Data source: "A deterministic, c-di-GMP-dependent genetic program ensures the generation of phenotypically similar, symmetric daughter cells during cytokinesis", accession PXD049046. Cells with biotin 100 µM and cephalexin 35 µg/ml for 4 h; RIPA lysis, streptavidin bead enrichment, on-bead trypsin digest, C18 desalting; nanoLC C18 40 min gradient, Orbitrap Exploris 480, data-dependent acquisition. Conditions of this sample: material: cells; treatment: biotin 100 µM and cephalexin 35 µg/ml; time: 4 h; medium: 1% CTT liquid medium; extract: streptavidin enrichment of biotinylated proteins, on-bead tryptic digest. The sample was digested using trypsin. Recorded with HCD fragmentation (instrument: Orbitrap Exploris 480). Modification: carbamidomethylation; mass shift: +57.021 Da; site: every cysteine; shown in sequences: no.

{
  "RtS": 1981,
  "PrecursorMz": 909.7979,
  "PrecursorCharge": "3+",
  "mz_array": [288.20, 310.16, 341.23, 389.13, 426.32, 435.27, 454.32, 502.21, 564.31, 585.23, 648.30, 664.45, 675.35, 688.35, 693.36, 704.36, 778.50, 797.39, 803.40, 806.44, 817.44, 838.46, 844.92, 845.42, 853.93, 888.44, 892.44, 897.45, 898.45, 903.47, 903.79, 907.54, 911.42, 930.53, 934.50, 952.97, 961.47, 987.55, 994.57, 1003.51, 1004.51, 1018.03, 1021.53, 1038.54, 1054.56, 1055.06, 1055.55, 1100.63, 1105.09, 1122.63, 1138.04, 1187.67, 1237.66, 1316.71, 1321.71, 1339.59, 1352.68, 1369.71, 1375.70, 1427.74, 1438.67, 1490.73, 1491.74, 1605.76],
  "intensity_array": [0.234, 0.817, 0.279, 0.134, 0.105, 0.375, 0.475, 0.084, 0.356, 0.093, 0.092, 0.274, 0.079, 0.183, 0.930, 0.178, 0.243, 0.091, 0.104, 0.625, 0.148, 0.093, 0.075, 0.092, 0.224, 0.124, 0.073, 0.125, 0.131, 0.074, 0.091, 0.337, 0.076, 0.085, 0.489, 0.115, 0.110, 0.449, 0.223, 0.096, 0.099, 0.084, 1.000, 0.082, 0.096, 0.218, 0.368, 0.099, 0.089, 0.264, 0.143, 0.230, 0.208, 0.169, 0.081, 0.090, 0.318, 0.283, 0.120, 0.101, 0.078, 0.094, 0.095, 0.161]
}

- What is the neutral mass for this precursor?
  2726.372 Da [(m/z − 1.00728) × 3].

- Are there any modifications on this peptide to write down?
  Yes; biotinylation on K13.

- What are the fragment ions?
  y2+ +IR at 288.20, y3+ +F at 435.27, y4+ +E at 564.31, y5+ +E at 693.36, y6+ +I at 806.44, y7+ +Q at 934.50, y8+ +S at 1021.53, y9+ +K[Biotin] at 1375.70, y9++ at 688.35, y10+ +D at 1490.73, y11+ +D at 1605.76, b3+ +AIR at 341.23, b4+ +I at 454.32, b6+ +PL at 664.45, b7+ +N at 778.50, b8+ +E at 907.54, b9+ +S at 994.57, b10+ +Q at 1122.63, b11+ +D at 1237.66, b12+ +D at 1352.68, b13++ +K[Biotin] at 853.93, b14++ +S at 897.45, b15++ +Q at 961.47, b16++ +I at 1018.03, y5-H2O+ at 675.35, y8-H2O+ at 1003.51, y8-NH3+ at 1004.51, b13-H2O++ at 844.92, b13-NH3++ at 845.42, b14-H2O++ at 888.44, b15-NH3++ at 952.97, b18-H2O++ at 1138.04, a4+ at 426.32, prec-H2O+++ at 903.79, int DDK[Biotin] at 585.23, y10+ isotope at 1491.74

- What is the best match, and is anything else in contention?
  * AIRIPLNESQDDK[Biotin]SQIEEFIR (prob. 0.90)